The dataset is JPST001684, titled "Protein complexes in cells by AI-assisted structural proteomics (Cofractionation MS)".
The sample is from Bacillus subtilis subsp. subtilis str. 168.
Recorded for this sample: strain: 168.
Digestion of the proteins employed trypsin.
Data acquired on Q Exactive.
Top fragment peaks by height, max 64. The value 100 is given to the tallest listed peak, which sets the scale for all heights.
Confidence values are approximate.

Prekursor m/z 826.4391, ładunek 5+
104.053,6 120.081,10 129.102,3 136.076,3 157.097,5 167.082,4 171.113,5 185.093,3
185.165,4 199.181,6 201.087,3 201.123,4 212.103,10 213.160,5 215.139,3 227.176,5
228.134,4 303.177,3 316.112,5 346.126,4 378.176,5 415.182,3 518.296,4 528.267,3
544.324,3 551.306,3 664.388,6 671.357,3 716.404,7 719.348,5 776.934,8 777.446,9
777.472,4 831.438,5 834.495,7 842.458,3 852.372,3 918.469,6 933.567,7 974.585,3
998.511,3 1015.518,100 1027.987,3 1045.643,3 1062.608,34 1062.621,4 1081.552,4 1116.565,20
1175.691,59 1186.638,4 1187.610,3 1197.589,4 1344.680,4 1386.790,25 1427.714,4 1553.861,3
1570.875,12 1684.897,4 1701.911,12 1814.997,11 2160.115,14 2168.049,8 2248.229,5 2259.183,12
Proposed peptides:
#1 RVTGHLLGVEIPNPSMISEEVIIVAEDLTPSDTAQLNR(me): high
Formula: C179H299N49O60S; Calculated monoisotopic mass: 4127.1573 Da; Error: +0.4 ppm; Bond coverage: 22 of 37; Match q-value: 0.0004; From protein: Phosphoenolpyruvate-protein phosphotransferase (ptsI, P08838); Position in protein: 136-173; Protein's organism: Bacillus subtilis
Peak assignments: y2 = 303.177, y4 = 544.324, y6 = 716.404, y7 = 831.438, y8 = 918.469, y9 = 1015.518, y10 = 1116.565, y12 = 1344.680, b5 = 551.306, b6 = 664.388, b7 = 777.472, b8 = 834.495, b9 = 933.567, b10 = 1062.608, b11 = 1175.691, b13 = 1386.790, b15 = 1570.875, b16 = 1701.911, b17 = 1814.997, b20 = 2160.115, b21 = 2259.183, b22 2+ = 1186.638, b15-NH3 = 1553.861, b15-H2O 2+ = 776.934, b16-NH3 = 1684.897, b16-H2O 2+ = 842.458, int GV-CO = 129.102, int GV = 157.097, int PS-H2O = 167.082, int LG = 171.113, int PS = 185.093, int VI-CO = 185.165, int LL-CO = 199.181, int AE = 201.087, int VT = 201.123, int PN = 212.103, int VI = 213.160, int LT = 215.139, int LL = 227.176, int LN = 228.134, int AED = 316.112, int SEE = 346.126, int VAED = 415.182, immonium M = 104.053